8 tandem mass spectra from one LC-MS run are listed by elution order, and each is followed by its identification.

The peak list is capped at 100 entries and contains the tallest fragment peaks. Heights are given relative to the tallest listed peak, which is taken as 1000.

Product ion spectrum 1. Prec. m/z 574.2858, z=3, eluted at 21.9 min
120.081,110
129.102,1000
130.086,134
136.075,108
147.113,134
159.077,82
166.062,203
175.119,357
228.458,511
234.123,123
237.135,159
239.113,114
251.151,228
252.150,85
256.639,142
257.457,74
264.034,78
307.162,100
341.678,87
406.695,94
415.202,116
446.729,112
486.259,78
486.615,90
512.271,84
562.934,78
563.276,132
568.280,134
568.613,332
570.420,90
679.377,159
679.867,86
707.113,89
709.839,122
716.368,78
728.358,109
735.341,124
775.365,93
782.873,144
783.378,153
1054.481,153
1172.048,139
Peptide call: RFAHTSEFNYHRR - fairly high
Precursor mass error: +0.8 ppm; Intensity explained: 32%; Protein's organism: Homo sapiens
Interpreted peaks: [(120.081, "imm F"), (136.075, "imm Y"), (175.119, "y1"), (256.639, "b4^2+"), (307.162, "b5^2+"), (341.678, "b6-H2O^2+"), (415.202, "b7^2+"), (446.729, "y6^2+"), (512.271, "b4"), (568.280, "precursor-H2O^3+"), (568.613, "precursor-NH3^3+"), (728.358, "y5-NH3"), (782.873, "y12^2+"), (783.378, "y12^2+ isotope")]

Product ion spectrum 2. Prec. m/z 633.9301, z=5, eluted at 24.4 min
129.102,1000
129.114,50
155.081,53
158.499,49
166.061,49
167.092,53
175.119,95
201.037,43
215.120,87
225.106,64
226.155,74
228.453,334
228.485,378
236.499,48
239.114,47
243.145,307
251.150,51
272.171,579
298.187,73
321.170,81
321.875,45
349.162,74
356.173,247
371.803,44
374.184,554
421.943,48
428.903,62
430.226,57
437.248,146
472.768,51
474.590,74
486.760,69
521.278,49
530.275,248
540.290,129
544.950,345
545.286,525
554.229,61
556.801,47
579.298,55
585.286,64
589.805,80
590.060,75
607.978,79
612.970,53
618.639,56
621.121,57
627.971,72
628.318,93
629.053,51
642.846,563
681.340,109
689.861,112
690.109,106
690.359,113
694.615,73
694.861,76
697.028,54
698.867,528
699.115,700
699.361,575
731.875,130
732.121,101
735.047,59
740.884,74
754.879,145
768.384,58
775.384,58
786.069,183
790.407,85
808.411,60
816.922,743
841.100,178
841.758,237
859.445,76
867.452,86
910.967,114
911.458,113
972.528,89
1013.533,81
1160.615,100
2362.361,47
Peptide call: GGKMPGGPKPGGGPGLSTPGGHPKPPHRGGGEPR - fairly high
Precursor mass error: -0.7 ppm; Intensity explained: 40%; Protein's organism: Homo sapiens
Interpreted peaks: [(129.114, "imm R"), (175.119, "y1"), (243.145, "b3"), (272.171, "y2"), (349.162, "internal-PGGH"), (356.173, "b4-H2O"), (374.184, "b4"), (428.903, "y12^3+"), (437.248, "internal-PGGPK"), (474.590, "y13^3+"), (521.278, "y10-H2O^2+"), (530.275, "y10^2+"), (544.950, "y16^3+"), (545.286, "y16^3+ isotope"), (579.298, "b14-H2O^2+"), (585.286, "b7"), (642.846, "y12^2+"), (786.069, "y25^3+"), (808.411, "y16-NH3^2+"), (816.922, "y16^2+"), (867.452, "y17^2+"), (910.967, "y18^2+")]

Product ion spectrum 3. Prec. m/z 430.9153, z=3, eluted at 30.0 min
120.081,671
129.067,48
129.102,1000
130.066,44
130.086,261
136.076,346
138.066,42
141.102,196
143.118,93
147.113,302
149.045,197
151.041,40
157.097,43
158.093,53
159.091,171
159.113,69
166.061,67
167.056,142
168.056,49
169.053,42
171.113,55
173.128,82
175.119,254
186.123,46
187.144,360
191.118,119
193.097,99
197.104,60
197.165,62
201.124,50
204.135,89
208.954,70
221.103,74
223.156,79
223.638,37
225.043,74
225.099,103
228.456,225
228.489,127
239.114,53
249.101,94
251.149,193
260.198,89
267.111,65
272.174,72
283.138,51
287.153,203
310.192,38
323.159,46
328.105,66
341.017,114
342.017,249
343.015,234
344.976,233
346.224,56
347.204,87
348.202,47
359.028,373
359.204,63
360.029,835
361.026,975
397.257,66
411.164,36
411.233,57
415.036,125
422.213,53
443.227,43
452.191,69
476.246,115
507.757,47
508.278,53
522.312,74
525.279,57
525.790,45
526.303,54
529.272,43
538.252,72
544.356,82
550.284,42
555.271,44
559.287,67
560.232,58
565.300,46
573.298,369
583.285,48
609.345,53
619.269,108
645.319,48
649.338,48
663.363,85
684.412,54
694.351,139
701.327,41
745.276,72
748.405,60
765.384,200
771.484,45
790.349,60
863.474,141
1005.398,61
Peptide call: KLWSLHEHIK - fairly high
Precursor mass error: -0.3 ppm; Intensity explained: 21%; Protein's organism: Homo sapiens
Interpreted peaks: [(129.102, "y1-H2O"), (130.086, "y1-NH3"), (147.113, "y1"), (159.091, "imm W"), (260.198, "y2"), (397.257, "y3"), (411.233, "b3-NH3"), (507.757, "b8-NH3^2+"), (508.278, "y4-H2O"), (525.279, "y8^2+"), (526.303, "y4"), (573.298, "y9-NH3^2+"), (663.363, "y5"), (748.405, "b6-NH3"), (863.474, "y7")]

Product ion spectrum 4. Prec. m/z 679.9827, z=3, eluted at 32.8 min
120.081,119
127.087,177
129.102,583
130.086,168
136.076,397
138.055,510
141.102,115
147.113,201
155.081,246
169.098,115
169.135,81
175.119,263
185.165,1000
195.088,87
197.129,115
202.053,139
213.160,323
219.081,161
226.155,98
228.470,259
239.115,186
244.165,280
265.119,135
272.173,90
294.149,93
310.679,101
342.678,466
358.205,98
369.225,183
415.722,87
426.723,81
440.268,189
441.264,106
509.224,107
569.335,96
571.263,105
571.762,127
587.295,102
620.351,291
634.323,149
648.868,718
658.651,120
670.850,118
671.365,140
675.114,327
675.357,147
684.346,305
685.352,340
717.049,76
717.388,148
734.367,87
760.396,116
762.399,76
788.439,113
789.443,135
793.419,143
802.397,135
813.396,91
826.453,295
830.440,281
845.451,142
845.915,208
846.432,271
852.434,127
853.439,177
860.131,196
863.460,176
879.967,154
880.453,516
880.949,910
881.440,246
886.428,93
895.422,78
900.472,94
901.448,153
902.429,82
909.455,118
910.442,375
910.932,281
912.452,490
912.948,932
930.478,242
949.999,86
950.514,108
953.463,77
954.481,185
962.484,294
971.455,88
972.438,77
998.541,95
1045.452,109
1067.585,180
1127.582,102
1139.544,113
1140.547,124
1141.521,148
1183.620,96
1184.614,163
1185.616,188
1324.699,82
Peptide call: AM(ox)ESTESRHYPVFENPK - fairly high
Precursor mass error: +0.0 ppm; Intensity explained: 19%; Protein's organism: Homo sapiens
Interpreted peaks: [(120.081, "imm F"), (129.102, "y1-H2O"), (130.086, "y1-NH3"), (136.076, "imm Y"), (147.113, "y1"), (155.081, "b2-CH4SO"), (219.081, "b2"), (226.155, "y2-H2O"), (244.165, "y2"), (358.205, "y3"), (415.722, "y7^2+"), (634.323, "y5"), (658.651, "precursor-CH4SO^3+"), (802.397, "y13^2+"), (830.440, "y7"), (845.915, "y14^2+"), (910.442, "y15^2+"), (1045.452, "b9")]

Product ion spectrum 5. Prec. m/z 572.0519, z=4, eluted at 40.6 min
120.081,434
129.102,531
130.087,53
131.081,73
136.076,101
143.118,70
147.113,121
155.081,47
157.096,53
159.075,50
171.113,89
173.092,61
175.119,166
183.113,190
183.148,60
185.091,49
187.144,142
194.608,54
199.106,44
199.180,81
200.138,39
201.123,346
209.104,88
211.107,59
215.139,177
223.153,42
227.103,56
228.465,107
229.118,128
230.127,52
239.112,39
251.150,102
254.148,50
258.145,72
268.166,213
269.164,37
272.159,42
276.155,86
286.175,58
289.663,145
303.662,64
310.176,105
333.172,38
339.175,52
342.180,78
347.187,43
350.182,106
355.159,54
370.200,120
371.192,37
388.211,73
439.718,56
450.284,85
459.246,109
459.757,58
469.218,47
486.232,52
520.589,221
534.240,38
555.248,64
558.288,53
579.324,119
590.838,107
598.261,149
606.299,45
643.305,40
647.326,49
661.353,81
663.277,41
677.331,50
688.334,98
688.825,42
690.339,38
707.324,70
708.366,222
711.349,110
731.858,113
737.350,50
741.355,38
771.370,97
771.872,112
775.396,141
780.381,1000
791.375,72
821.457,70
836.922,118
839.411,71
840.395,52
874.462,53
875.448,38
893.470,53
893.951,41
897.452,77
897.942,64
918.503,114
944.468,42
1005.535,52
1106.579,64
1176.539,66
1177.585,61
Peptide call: EVVATLLPSAKEQQKEEEEK - high
Precursor mass error: -0.6 ppm; Intensity explained: 40%; Protein's organism: Homo sapiens
Interpreted peaks: [(129.102, "y1-H2O"), (130.087, "y1-NH3"), (147.113, "y1"), (201.123, "a2"), (211.107, "b2-H2O"), (229.118, "b2"), (254.148, "internal-VAT-H2O"), (258.145, "y2-H2O"), (268.166, "internal-ATL-H2O"), (272.159, "internal-VAT"), (276.155, "y2"), (286.175, "internal-ATL"), (310.176, "b3-H2O"), (520.589, "y13^3+"), (534.240, "y4"), (558.288, "y14^3+"), (663.277, "y5"), (688.334, "y11^2+"), (731.858, "y12^2+"), (771.370, "y13-H2O^2+"), (771.872, "y13-NH3^2+"), (780.381, "y13^2+"), (791.375, "y6"), (836.922, "y14^2+"), (893.470, "y15^2+"), (1005.535, "b18^2+"), (1176.539, "y9")]
Apparently also in the isolation window: HLHAFANSLKPEQASPSAHSHATSPLEEFKR (6+), giving y1 175.119, b2 251.150, b3 388.211, y3 450.284, b4 459.246, y4 579.324, y5 708.366, y6 821.457, y7 918.503, y9 1106.579

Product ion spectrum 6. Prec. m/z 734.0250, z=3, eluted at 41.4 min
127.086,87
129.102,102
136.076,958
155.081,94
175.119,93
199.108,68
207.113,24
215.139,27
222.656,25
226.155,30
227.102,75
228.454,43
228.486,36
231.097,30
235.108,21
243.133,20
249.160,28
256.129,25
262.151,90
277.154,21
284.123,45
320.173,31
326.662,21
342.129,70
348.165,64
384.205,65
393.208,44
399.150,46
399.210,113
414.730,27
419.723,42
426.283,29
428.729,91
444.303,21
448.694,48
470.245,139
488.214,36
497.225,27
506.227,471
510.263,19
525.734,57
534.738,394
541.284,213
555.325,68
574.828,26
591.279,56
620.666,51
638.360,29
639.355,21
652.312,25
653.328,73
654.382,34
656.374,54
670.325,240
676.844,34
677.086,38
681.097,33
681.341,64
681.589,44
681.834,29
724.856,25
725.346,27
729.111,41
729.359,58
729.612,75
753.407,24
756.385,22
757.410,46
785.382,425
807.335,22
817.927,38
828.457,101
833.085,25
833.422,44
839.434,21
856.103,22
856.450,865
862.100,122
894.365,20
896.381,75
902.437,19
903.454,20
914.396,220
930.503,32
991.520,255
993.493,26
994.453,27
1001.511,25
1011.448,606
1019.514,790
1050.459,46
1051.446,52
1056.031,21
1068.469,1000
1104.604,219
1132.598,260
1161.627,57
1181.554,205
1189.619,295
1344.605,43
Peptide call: GRIVETEAYLGPEDEAAHSR - high
Precursor mass error: -1.1 ppm; Intensity explained: 81%; Protein's organism: Homo sapiens
Interpreted peaks: [(127.086, "internal-GP-CO"), (136.076, "imm Y"), (155.081, "internal-GP"), (175.119, "y1"), (199.108, "internal-PE-CO"), (207.113, "internal-AY-CO"), (227.102, "internal-PE"), (231.097, "internal-ET"), (235.108, "internal-AY"), (249.160, "internal-YL-CO"), (262.151, "y2"), (277.154, "internal-YL"), (284.123, "internal-GPE"), (320.173, "b6-NH3^2+"), (326.662, "y6-H2O^2+"), (342.129, "internal-PED"), (384.205, "b7-H2O^2+"), (393.208, "b7^2+"), (399.150, "internal-GPED"), (399.210, "y3"), (419.723, "b8-H2O^2+"), (426.283, "b4"), (428.729, "b8^2+"), (448.694, "y8-H2O^2+"), (470.245, "y4"), (497.225, "y9-H2O^2+"), (506.227, "y9^2+"), (510.263, "b9^2+"), (525.734, "y10-H2O^2+"), (534.738, "y10^2+"), (541.284, "y5"), (555.325, "b5"), (591.279, "y11^2+"), (638.360, "b6-H2O"), (652.312, "y6-H2O"), (656.374, "b6"), (670.325, "y6"), (828.457, "a8"), (856.450, "b8"), (896.381, "y8-H2O"), (914.396, "y8"), (991.520, "a9"), (1001.511, "b9-H2O"), (1011.448, "y9"), (1019.514, "b9"), (1050.459, "y10-H2O"), (1051.446, "y10-NH3"), (1068.469, "y10"), (1104.604, "a10"), (1132.598, "b10"), (1161.627, "a11"), (1181.554, "y11"), (1189.619, "b11"), (1344.605, "y12")]

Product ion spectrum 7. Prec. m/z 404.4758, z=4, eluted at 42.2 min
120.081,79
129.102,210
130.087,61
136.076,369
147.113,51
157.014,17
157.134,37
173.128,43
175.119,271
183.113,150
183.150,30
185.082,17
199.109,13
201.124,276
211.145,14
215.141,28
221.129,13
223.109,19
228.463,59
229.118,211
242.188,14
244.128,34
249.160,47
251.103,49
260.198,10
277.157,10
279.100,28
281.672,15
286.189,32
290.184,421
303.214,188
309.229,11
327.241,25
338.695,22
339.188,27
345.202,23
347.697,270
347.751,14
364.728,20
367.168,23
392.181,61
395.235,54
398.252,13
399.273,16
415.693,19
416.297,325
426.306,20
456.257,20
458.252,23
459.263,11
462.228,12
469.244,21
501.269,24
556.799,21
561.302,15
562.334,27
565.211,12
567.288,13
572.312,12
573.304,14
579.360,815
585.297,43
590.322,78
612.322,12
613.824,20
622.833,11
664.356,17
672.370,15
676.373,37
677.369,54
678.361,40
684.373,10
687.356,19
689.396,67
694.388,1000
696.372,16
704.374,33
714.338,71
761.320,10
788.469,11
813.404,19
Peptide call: IEARIDEVVSRAEK - fairly high
Precursor mass error: +0.3 ppm; Intensity explained: 11%; Protein's organism: Homo sapiens
Interpreted peaks: [(129.102, "y1-H2O"), (130.087, "y1-NH3"), (147.113, "y1"), (215.141, "a2"), (345.202, "y6^2+"), (458.252, "y12^3+"), (459.263, "y8^2+"), (501.269, "y13^3+"), (556.799, "b10^2+"), (572.312, "y5-H2O"), (573.304, "y10^2+"), (590.322, "y5"), (672.370, "y6-NH3"), (678.361, "y12-NH3^2+"), (689.396, "y6"), (788.469, "y7")]

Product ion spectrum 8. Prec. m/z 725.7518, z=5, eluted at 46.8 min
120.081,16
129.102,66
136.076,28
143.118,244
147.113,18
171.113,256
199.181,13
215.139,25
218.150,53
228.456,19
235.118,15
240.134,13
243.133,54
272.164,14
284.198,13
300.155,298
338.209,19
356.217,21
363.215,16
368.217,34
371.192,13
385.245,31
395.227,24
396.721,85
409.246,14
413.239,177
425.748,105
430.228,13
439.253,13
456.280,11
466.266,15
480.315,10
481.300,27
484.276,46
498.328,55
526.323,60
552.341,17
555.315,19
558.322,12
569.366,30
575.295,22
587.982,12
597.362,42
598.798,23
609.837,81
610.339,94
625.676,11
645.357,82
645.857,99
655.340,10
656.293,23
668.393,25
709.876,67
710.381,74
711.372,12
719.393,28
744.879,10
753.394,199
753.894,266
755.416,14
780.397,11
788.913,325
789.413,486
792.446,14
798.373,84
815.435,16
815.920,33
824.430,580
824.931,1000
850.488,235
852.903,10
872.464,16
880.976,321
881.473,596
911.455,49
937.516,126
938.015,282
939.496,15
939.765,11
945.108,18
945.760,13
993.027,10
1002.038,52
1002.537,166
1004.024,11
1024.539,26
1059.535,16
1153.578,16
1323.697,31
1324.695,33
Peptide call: KEEASSLNSLHLFSSSSNSHNNFISDPHKPDAK - fairly high
Precursor mass error: -0.4 ppm; Intensity explained: 5%; Protein's organism: Homo sapiens
Interpreted peaks: [(120.081, "imm F"), (129.102, "y1-H2O"), (147.113, "y1"), (218.150, "y2"), (240.134, "b2-H2O"), (396.721, "y7^2+"), (430.228, "y4"), (558.322, "y5"), (598.798, "b11^2+"), (655.340, "b12^2+"), (792.446, "y7"), (815.920, "b15^2+"), (945.108, "b26^3+"), (1059.535, "b10")]
Apparently also in the isolation window: GLELLAASEAPRDPPGQAKPR (3+), giving b2 171.113, b3 300.155, b4 413.239, b5 526.323, b6 597.362, b7 668.393, y8 850.488, b13 1323.697

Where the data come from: This one is from Homo sapiens. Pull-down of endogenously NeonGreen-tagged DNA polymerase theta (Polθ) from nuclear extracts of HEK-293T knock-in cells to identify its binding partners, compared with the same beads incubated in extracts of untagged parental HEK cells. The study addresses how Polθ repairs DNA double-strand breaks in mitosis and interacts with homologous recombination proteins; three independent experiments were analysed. Sample conditions: strain: HEK-293T; material: nuclear extract; extract: mNeonGreen-Trap immunoprecipitation. The proteins underwent trypsin digestion. Acquired on Orbitrap Exploris 480 with HCD.